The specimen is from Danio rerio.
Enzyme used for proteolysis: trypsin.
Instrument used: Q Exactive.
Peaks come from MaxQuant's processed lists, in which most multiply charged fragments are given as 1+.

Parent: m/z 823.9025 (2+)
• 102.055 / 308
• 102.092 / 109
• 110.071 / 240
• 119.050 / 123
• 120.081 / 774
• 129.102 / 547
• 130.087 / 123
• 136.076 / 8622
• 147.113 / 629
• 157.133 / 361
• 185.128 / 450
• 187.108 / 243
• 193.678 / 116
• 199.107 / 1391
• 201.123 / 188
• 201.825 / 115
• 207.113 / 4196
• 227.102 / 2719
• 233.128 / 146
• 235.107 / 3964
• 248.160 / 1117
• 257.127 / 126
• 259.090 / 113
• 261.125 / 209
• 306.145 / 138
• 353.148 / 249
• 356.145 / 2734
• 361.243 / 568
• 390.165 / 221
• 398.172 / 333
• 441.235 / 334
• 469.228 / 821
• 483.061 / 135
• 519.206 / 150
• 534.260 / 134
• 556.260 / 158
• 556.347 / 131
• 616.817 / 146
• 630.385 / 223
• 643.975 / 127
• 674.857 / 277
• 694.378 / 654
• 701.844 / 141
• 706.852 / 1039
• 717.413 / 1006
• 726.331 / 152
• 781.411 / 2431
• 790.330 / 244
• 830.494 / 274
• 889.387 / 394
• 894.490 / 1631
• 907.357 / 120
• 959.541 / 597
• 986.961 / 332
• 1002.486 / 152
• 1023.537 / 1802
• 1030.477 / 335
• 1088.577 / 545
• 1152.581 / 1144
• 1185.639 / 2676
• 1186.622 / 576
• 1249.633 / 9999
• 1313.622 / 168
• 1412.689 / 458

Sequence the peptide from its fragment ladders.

The precursor at m/z 823.9025, charge 2+, has a neutral mass of 1645.790 Da.

y-ion series, C-terminus onward, starting at 19.018 (water plus a proton):
y1 147.113: +128.095 = K
y2 248.160: +101.047 = T
y3 361.243: +113.083 = L/I
y(n) 694.378: +333.135 = a mass that would fit F + W
y(n) 781.411: +87.033 = S
y(n) 894.490: +113.079 = L/I
y(n) 1023.537: +129.047 = E
y(n) 1152.581: +129.044 = E
y(n) 1249.633: +97.052 = P
y(n) 1412.689: +163.056 = Y
Gap from the last y ion to MH+: 234.11 = a mass that would fit A + Y, or F + S, or H + P

b series read N-terminus first; origin at a proton (1.007):
b2 235.107: +234.100 = a mass that would fit A + Y, or F + S, or H + P
b3 398.172: +163.065 = Y

So far the sequence reads <gap 234.100>YPEELS<gap 333.135>LTK, with masses in place of the unread parts. Read L as L or I.

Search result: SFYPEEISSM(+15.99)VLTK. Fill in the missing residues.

SF accounts for the 234.100 gap (calc. 234.100).
SM(+15.99)V accounts for the 333.135 gap (calc. 333.136).
Peptide mass: 1645.791 Da (calculated).

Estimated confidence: 0.99
Interpreted peaks: y11 at 1249.633, imm(Y) at 136.076, a2 at 207.113, b2 at 235.107, internal PEE at 356.145, internal PE at 227.102, y11-CH4SO at 1185.639, y7 at 781.411, y9 at 1023.537, y8 at 894.490, internal PE-CO at 199.107, y10 at 1152.581, y2 at 248.160, y12^2+ at 706.852, y7-CH4SO at 717.413, internal PEEI at 469.228, imm(F) at 120.081, y6 at 694.378, y1 at 147.113, y9-CH4SO at 959.541, y3 at 361.243, y1-H2O at 129.102, y10-CH4SO at 1088.577, y12 at 1412.689, b3 at 398.172, imm(E) at 102.055, y12-CH4SO^2+ at 674.857, y8-CH4SO at 830.494, y6-CH4SO at 630.385, internal YPE at 390.165, internal YP at 261.125, internal IS at 201.123, internal PEEIS at 556.260, internal YPEE at 519.206, internal YP-CO at 233.128, y1-NH3 at 130.087, internal EE at 259.090